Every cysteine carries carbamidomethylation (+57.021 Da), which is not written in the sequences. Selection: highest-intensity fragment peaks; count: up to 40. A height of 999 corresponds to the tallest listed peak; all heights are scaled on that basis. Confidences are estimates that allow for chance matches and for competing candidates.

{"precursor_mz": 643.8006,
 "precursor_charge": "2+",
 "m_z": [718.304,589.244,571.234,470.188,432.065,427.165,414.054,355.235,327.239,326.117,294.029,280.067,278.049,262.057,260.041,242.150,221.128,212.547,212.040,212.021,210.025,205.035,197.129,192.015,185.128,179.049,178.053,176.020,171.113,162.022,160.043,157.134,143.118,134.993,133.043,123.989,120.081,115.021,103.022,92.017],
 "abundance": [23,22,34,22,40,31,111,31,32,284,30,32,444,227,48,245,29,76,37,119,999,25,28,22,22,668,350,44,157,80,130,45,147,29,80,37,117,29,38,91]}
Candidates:
1) GIAISDTTTTFC (99%)
Modified residues: only the fixed ones
Calculated mass: 1285.5860 Da
Error: +0.5 ppm
Explained intensity: 35%
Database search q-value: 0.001
Stretches of unproven order: G1-I2, S5-T9
Annotated peaks: 179.049 (y1) | 326.117 (y2) | 242.150 (b3) | 171.113 (b2) | 143.118 (a2) | 120.081 (immonium F) | 133.043 (immonium C(cam)) | 327.239 (a4) | 355.235 (b4) | 427.165 (y3)

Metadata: The sample derives from Homo sapiens. Digestion enzyme: Glu-C. Data acquired on Q Exactive. Where isotope peaks gave a fragment's charge, it was converted to its singly charged m/z.